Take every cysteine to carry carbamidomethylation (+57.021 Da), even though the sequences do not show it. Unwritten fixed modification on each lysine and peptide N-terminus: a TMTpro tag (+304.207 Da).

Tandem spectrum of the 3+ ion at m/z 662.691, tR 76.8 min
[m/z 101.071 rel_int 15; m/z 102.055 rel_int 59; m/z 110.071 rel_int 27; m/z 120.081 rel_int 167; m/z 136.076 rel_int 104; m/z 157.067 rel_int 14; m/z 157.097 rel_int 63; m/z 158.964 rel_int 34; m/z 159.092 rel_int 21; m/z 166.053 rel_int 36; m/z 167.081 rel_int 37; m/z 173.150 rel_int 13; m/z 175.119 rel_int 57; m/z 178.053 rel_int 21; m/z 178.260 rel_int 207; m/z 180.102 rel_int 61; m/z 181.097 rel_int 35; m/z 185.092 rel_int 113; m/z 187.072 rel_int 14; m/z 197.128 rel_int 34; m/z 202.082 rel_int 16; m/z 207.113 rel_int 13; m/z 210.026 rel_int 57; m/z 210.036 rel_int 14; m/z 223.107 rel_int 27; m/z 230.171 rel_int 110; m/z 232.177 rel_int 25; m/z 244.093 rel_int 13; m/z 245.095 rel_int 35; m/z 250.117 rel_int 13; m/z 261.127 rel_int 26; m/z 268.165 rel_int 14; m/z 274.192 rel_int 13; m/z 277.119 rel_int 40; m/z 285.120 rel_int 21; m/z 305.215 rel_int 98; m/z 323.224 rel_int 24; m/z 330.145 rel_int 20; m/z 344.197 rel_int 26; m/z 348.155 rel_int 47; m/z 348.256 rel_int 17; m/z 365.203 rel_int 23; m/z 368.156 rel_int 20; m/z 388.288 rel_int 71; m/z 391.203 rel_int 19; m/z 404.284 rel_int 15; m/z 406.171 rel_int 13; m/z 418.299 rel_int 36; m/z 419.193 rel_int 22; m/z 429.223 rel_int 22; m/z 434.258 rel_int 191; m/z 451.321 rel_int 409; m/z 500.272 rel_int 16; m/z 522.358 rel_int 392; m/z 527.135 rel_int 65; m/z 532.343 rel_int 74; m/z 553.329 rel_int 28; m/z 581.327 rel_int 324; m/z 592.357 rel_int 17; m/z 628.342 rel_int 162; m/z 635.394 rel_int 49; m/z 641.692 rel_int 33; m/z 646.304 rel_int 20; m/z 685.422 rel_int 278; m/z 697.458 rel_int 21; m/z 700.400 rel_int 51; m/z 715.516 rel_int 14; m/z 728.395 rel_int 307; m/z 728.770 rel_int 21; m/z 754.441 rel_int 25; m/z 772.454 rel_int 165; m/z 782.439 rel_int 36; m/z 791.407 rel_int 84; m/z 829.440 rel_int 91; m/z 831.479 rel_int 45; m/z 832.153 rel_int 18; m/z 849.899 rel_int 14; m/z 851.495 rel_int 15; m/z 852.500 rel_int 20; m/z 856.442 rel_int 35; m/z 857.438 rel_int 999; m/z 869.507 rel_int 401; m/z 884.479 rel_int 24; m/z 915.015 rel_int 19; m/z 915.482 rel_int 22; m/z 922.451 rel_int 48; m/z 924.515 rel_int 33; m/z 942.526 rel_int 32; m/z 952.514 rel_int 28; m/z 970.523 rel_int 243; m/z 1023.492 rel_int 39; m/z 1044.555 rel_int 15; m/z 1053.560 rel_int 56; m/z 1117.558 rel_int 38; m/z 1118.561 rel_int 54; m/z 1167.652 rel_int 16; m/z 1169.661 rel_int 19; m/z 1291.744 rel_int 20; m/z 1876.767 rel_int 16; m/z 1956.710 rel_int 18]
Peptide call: EFFEIM[+15.9949]PSYAK
Assignment confidence: confident
Next best: none
PTMs: oxidation on M6; Elemental formula: C81[13C]14H142N14[15N]4O25S; Intensity explained: 68%; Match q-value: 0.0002; Source protein: Propionyl-CoA carboxylase beta chain, mitochondrial (Pccb, Q99MN9); Residues: 330-340
Fragment ions:
m/z 102.055: immonium E
m/z 120.081: immonium F
m/z 136.076: immonium Y
m/z 157.097: int PS-CO
m/z 167.081: int PS-H2O
m/z 185.092: int PS
m/z 245.095: int M[+15.9949]P
m/z 261.127: int IM[+15.9949]
m/z 277.119: int FE
m/z 305.215: tag ion
m/z 330.145: int PSY-H2O
m/z 348.155: int PSY
m/z 419.193: int PSYA
m/z 434.258: b1
m/z 451.321: y1
m/z 522.358: y2
m/z 553.329: a2
m/z 581.327: b2
m/z 685.422: y3
m/z 700.400: a3
m/z 728.395: b3
m/z 754.441: y4-H2O
m/z 772.454: y4
m/z 829.440: a4
m/z 851.495: y5-H2O
m/z 857.438: b4
m/z 869.507: y5
m/z 942.526: a5
m/z 952.514: b5-H2O
m/z 970.523: b5
m/z 1053.560: b6-CH4SO
m/z 1117.558: b6

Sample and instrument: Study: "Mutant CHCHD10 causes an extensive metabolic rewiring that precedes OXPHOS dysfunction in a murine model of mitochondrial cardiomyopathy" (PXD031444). Organism(s): Mus musculus. The sample: material: heart. Proteins were digested with trypsin. Spectra were recorded on Orbitrap Fusion Lumos using HCD fragmentation.